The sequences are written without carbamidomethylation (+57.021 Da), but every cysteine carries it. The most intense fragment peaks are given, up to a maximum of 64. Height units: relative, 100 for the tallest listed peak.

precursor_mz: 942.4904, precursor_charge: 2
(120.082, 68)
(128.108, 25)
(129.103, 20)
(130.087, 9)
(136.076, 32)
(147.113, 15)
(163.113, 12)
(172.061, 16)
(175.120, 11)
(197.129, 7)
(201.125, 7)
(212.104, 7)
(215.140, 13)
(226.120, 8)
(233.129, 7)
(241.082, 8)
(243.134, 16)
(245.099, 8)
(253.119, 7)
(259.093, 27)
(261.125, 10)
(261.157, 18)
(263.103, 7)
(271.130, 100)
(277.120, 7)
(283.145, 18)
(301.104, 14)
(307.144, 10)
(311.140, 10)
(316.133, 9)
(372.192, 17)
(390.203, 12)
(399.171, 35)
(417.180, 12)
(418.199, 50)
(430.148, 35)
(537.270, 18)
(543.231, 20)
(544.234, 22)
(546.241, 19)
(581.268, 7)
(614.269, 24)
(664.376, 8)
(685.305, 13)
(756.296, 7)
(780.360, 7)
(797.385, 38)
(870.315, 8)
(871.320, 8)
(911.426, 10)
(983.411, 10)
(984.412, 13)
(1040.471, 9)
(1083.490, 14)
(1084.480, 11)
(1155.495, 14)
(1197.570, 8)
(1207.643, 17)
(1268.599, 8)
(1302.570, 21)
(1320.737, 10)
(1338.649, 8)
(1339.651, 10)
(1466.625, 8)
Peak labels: 147.113 (y1), 664.376 (y5), 1207.643 (y11), 1320.737 (y12), 245.099 (b2), 316.133 (b3), 417.180 (b4), 129.103 (y1-18), 130.087 (y1-17), 399.171 (b4-18), 546.241 (b5-18), 120.082 (immonium F)
Leading candidate: [Acetyl]-MAATFIGNSTAIQELFK [0.40] / something else [0.60]

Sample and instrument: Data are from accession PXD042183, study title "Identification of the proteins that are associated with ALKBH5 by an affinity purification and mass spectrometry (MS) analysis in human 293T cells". The sample was taken from Homo sapiens. Nuclear extracts of HA-ALKBH5 293T cells immunoprecipitated with anti-HA antibody and protein A/G beads, run briefly into SDS gel, single gel slice excised, digested, analysed on Q Exactive. Recorded for this sample: strain: HEK293T; material: nuclear extract; genotype: overexpression of HA-tagged ALKBH5; treatment: anti-HA affinity purification (bait HA-ALKBH5); medium: DMEM with 10% fetal bovine serum; extract: anti-HA immunoprecipitate, in-gel. Proteolytic enzyme: trypsin. Mass spectrometer Q Exactive, fragmentation HCD.